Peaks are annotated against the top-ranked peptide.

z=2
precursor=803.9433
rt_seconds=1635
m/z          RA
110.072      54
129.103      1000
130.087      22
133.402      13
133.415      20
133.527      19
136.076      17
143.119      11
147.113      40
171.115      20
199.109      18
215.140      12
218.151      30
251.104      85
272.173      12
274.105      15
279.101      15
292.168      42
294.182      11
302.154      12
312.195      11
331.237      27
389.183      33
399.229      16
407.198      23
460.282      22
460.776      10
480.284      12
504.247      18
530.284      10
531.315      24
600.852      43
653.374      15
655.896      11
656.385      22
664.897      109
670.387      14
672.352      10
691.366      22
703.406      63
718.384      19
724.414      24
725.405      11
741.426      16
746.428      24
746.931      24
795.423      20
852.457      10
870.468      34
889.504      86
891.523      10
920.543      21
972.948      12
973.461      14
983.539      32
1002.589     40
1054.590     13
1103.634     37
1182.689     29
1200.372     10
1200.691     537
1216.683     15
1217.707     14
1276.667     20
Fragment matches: none
Ranking: none found

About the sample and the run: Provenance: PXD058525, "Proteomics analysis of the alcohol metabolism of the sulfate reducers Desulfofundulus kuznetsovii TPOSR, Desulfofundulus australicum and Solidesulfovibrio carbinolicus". Recorded for this sample: material: cells; genotype: wild type; treatment: electron donor: methanol; dose: 20 mM; medium: sulfate basal medium with cobalt and vitamin B12; time: mid-exponential phase. The peptides result from digestion with trypsin. Fragmentation was carried out by HCD, with Orbitrap Exploris 480 as the instrument.